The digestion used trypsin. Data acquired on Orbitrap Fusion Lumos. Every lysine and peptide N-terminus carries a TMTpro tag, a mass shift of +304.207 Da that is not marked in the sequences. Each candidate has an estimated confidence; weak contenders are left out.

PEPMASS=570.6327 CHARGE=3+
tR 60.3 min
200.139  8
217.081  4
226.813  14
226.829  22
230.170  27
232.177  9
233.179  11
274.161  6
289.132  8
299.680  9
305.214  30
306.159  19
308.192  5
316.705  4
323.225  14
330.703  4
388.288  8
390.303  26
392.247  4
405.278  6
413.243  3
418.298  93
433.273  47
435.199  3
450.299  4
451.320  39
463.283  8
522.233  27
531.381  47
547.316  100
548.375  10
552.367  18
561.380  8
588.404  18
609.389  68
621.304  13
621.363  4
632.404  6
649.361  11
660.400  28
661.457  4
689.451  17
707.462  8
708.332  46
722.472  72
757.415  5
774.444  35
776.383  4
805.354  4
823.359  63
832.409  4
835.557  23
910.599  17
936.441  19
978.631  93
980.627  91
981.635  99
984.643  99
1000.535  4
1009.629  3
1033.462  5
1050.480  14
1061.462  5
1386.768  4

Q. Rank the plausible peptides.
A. QNLNIDSVSEMR
ID confidence: 99%
Not ruled out: none in contention

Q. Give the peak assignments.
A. 289.132 (y2-NH3), 305.214 (cleaved tag), 306.159 (y2), 405.278 (a1), 433.273 (b1), 435.199 (y3), 522.233 (y4), 547.316 (b2), 621.304 (y5), 632.404 (a3), 660.400 (b3), 708.332 (y6), 757.415 (b4-NH3), 774.444 (b4), 805.354 (y7-H2O), 823.359 (y7), 936.441 (y8), 1033.462 (y9-NH3), 1050.480 (y9)

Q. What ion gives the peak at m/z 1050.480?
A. m/z 1050.480: y9, the last 9 residues (NIDSVSEMR), charge 1+.